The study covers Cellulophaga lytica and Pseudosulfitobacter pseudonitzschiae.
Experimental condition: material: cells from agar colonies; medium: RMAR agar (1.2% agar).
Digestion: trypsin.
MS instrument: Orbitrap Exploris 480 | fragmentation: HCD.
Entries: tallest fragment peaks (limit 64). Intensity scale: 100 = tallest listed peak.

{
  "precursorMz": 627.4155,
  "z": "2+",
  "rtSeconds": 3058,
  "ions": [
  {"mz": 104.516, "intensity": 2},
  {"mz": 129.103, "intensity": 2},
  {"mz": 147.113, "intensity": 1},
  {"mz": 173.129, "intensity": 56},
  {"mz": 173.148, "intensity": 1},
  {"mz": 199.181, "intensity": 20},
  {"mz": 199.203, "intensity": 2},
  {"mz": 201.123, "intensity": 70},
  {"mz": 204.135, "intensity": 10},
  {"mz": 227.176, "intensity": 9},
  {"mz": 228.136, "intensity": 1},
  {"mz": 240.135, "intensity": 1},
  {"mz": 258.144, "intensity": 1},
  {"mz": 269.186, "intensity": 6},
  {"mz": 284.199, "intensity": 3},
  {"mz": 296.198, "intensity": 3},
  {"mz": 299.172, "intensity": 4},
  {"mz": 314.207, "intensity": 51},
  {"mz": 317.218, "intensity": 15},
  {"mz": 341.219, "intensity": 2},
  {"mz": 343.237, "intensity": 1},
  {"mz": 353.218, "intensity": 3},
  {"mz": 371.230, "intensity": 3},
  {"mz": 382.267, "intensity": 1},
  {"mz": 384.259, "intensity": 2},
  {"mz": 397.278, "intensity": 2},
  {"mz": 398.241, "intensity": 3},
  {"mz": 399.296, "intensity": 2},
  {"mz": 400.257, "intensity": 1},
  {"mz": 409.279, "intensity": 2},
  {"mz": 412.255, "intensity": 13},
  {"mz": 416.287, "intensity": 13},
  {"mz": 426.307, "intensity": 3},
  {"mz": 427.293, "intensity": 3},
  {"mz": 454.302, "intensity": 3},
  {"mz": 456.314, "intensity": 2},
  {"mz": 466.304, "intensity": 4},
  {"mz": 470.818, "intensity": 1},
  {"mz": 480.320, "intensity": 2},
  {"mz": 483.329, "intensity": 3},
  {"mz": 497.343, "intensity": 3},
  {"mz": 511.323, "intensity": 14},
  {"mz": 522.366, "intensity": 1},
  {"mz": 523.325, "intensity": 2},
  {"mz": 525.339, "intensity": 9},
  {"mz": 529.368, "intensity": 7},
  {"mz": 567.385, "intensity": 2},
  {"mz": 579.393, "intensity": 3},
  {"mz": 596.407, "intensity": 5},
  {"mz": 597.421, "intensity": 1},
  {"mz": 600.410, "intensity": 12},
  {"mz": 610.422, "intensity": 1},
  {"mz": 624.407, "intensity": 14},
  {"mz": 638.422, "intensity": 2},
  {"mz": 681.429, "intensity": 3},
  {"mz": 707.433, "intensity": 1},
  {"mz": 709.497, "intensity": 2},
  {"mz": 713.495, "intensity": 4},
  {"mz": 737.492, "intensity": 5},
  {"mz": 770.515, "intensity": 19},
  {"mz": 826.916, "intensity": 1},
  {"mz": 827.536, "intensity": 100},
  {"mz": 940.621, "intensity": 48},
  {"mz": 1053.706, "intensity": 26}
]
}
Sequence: SILLGGLALVLGK
Probability: 0.99
Molecular formula: C59H108N14O15 | Calculated mass: 1252.8119 Da | Precursor error: +3.7 ppm | Protein match: DNA repair protein RecN (Celly_3289, F0RF89) | Position in protein: 36-48 | Taxon: Cellulophaga lytica | Measured neutral mass: 1252.816 Da | Order taken from the database: S1-I2
Identified fragments:
y1-H2O	129.103
y1	147.113
a2	173.129
internal IL-CO	199.181
b2	201.123
y2	204.135
internal IL	227.176
internal LGG	228.136
internal LLG	284.199
b3-H2O	296.198
internal GGLA	299.172
b3	314.207
y3	317.218
internal LLGG	341.219
internal ILLG	397.278
a4	399.296
b4-H2O	409.279
y4	416.287
b4	427.293
b5-H2O	466.304
y10++	470.818
b6-H2O	523.325
y5	529.368
y6	600.410
y7	713.495
y8	770.515
y9	827.536
y10	940.621
y11	1053.706